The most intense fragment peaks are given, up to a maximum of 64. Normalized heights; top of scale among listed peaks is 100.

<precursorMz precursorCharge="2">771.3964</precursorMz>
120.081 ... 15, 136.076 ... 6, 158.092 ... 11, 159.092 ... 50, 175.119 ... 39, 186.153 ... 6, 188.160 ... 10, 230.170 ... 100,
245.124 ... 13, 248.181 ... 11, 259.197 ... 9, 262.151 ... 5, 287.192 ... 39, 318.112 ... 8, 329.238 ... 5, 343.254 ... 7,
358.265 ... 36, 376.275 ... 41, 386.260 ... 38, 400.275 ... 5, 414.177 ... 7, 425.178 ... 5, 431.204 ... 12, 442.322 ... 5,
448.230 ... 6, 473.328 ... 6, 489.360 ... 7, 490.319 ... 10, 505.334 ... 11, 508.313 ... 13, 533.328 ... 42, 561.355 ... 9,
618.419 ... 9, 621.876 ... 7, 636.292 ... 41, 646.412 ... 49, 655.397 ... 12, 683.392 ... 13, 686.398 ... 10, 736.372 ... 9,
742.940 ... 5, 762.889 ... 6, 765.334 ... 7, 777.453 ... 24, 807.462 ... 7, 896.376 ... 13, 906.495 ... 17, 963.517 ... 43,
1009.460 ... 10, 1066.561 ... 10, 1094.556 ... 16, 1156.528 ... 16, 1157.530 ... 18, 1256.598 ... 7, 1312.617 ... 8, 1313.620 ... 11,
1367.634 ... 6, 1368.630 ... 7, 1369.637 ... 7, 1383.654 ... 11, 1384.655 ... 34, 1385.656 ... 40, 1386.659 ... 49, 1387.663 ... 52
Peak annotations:
175.119  y1 +R
262.151  y2 +S
448.230  y3 +W
636.292  y5 +GM
765.334  y6 +E
896.376  y7 +M
1009.460  y8 +L
1156.528  y9 +F
287.192  b1 +[TMT6plex]-G
386.260  b2 +V
533.328  b3 +F
646.412  b4 +L
777.453  b5 +M
906.495  b6 +E
963.517  b7 +G
1094.556  b8 +M
158.092  y1-NH3
245.124  y2-NH3
431.204  y3-NH3
259.197  a1
358.265  a2
505.334  a3
618.419  a4
1066.561  a8
318.112  int(MEG)
120.081  F immonium
159.092  W immonium
230.170  intact tag
1157.530  y9 13C
Best candidate: [TMT6plex]-GVFLMEGMWSR
Conf.: high, 99%
Other possibilities: none in contention
PTMs: a TMT 6/10/11-plex tag on the N-terminus
Formula: C67[13C]4H109N16[15N]O17S2
Intensity explained: 61%
Bonds covered: 10 of 10
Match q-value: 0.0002
Protein: Trans-1,2-dihydrobenzene-1,2-diol dehydrogenase (CG3597, Q8SX02)
Organism: Drosophila melanogaster

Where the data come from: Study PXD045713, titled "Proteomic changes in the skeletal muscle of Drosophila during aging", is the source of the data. Sampled organism(s): Drosophila melanogaster. Proteolysis was carried out with trypsin. These are HCD spectra acquired on Orbitrap Fusion.